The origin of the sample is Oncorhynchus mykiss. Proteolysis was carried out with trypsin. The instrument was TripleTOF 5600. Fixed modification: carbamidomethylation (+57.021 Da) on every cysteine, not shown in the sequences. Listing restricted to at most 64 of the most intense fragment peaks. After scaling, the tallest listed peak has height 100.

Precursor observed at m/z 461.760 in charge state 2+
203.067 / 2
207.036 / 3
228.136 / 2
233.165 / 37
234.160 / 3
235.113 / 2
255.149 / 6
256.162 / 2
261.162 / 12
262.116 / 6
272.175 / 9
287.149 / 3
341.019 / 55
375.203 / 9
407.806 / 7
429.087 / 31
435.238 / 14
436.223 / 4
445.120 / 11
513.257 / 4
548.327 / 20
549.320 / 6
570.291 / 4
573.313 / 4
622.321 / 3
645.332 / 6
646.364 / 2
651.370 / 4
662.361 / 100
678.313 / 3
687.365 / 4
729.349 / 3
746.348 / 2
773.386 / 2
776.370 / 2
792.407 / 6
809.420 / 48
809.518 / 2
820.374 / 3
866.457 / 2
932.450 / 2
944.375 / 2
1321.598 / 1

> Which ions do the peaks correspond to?
y2 (272.175); y3 (435.238); y4 (548.327); y5 (662.361); y6 (809.420); b2 (261.162); b3 (375.203); y2-NH3 (255.149); y5-NH3 (645.332); y6-NH3 (792.407); a2 (233.165); int. NL (228.136)

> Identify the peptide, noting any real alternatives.
1) IFNLYPR | 98%